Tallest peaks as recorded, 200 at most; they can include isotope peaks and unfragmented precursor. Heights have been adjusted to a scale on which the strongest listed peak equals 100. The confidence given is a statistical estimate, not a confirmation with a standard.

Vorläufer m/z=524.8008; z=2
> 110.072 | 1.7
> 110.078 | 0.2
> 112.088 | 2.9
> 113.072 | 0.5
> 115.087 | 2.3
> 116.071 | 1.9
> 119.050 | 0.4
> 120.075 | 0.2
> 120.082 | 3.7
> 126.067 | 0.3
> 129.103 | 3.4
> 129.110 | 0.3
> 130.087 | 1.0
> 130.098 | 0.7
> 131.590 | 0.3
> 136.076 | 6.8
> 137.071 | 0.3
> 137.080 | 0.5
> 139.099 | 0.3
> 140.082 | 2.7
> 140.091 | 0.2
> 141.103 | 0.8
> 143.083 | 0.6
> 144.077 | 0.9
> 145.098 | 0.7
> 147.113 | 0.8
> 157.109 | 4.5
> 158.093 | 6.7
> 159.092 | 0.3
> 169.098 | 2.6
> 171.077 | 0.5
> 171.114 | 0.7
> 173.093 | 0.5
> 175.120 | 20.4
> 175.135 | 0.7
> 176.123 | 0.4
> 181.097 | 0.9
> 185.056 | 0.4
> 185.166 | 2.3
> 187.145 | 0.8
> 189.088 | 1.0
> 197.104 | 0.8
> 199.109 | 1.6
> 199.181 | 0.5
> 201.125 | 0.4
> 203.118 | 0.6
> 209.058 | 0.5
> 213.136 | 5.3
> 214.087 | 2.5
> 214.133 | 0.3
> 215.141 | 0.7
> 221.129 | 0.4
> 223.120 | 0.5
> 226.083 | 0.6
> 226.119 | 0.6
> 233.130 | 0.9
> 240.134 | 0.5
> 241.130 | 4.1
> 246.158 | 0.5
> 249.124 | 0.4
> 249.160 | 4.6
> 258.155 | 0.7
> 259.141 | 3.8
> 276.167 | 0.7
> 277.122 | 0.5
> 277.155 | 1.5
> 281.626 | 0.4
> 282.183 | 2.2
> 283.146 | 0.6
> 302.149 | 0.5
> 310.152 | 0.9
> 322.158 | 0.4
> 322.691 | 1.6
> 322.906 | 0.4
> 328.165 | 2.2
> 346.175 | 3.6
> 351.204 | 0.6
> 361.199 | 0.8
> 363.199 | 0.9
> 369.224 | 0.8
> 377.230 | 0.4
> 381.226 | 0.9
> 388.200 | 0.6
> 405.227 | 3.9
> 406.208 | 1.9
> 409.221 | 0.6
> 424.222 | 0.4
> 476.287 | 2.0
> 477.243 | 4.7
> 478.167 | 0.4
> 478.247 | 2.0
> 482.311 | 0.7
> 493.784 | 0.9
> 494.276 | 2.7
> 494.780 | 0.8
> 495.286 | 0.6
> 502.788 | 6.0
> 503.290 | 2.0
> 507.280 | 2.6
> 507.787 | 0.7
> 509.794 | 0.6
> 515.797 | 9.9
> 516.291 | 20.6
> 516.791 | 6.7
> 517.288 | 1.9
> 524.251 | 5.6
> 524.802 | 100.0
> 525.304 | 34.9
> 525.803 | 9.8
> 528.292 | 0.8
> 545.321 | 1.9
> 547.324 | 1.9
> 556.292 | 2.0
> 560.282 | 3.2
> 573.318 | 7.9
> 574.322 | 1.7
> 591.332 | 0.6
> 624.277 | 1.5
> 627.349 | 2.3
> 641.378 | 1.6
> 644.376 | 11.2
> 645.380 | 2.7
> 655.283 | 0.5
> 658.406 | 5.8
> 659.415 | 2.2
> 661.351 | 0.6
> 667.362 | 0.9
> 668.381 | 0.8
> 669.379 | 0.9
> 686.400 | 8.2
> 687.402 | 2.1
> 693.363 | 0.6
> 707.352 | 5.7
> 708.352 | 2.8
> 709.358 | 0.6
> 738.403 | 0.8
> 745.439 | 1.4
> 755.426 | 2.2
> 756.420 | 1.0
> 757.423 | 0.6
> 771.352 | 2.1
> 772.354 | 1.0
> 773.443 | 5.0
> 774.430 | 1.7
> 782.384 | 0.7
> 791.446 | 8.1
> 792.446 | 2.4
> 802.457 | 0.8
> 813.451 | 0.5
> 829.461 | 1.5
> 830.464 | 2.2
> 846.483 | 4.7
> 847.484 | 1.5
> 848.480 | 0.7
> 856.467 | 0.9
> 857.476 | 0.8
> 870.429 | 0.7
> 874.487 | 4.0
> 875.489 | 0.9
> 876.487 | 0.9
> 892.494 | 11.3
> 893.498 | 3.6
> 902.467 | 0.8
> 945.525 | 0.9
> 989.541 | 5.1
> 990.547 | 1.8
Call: RTFPALSTR
Match confidence: 0.99
Molecular formula: C46H77N15O13; Monoisotopic mass: 1047.5825 Da; Precursor mass error: +4.3 ppm; From protein: Neuropilin-1 (NRP1, O14786); Residues: 552-560; Organism: Homo sapiens; Measured neutral mass: 1047.587 Da; Order not shown by the fragments: none
Annotated peaks:
- imm R-17, 112.088
- imm F, 120.082
- internal PA-28, 141.103
- y1-18, 157.109
- y1-17, 158.093
- internal PA, 169.098
- internal ST-18, 171.077
- y1, 175.120
- y1 iso1, 176.123
- internal ST, 189.088
- internal LS, 201.125
- internal TF-28, 221.129
- b2-17, 241.130
- internal TF, 249.124
- b2, 258.155
- y2-17, 259.141
- y2, 276.167
- internal PAL, 282.183
- y6^2+, 322.691
- y3-17, 346.175
- y3, 363.199
- a3, 377.230
- b3-17, 388.200
- b3, 405.227
- y4, 476.287
- parent-18^2+, 515.797
- parent-17^2+, 516.291
- parent-17^2+ iso1, 516.791
- parent-17^2+ iso2, 517.288
- parent^2+, 524.802
- parent^2+ iso1, 525.304
- parent^2+ iso2, 525.803
- a5, 545.321
- y5, 547.324
- b5-17, 556.292
- b5, 573.318
- b5 iso1, 574.322
- y6-17, 627.349
- y6, 644.376
- y6 iso1, 645.380
- a6, 658.406
- a6 iso1, 659.415
- b6-18, 668.381
- b6-17, 669.379
- b6, 686.400
- b6 iso1, 687.402
- a7, 745.439
- b7-18, 755.426
- b7-17, 756.420
- b7-17 iso1, 757.423
- b7, 773.443
- y7-17, 774.430
- y7, 791.446
- y7 iso1, 792.446
- a8, 846.483
- a8 iso1, 847.484
- a8 iso2, 848.480
- b8-18, 856.467
- b8-18 iso1, 857.476
- b8, 874.487
- b8 iso1, 875.489
- b8 iso2, 876.487
- y8, 892.494
- y8 iso1, 893.498

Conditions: Sample origin: Homo sapiens. Fragmentation | HCD.